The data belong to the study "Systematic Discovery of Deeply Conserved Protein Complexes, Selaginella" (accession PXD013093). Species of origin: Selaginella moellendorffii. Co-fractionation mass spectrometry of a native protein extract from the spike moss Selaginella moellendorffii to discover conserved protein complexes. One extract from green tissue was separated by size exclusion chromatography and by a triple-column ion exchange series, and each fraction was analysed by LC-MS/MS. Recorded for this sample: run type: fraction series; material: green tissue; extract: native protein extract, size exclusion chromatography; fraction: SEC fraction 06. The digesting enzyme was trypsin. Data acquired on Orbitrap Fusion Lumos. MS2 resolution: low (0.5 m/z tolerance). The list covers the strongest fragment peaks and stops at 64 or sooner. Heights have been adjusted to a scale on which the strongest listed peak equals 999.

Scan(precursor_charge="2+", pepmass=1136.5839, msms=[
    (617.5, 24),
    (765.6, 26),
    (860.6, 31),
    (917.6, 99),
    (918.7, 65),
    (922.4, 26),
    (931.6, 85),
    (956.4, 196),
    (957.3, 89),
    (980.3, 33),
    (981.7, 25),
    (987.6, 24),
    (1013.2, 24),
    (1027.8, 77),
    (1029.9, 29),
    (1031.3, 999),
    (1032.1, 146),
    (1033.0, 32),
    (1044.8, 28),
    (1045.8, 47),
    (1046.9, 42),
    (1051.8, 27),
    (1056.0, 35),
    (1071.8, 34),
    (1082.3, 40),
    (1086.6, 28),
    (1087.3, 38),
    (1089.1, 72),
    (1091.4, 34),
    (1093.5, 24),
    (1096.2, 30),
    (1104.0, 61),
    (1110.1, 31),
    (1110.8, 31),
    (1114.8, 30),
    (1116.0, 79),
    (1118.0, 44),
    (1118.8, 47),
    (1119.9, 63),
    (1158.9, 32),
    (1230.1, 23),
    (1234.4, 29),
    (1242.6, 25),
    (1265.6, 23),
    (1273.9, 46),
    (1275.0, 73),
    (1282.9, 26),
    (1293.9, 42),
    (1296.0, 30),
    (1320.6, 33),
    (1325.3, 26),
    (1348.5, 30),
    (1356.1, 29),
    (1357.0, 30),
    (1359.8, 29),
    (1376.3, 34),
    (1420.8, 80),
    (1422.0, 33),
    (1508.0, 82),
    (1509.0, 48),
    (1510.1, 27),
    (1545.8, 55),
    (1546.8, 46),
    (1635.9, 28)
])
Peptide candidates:
1. VPVVELQSFDLQGGGEWVGQK (confident)
Chemical formula: C103H158N26O32
Precursor mass error: -0.1 ppm
Cleavages seen: 9 of 20
Precursor neutral mass: 2271.153 Da
Peak assignments:
y9 917.6
y14 1508.0
y13 1420.8
y10-H2O 1027.8
y9 M+1 918.7
y10 1045.8
y12 1273.9
y13 M+1 1422.0
y11 1158.9
y8 860.6
b10 1114.8
y15 1635.9
b7 765.6
b9-H2O 981.7
y5 617.5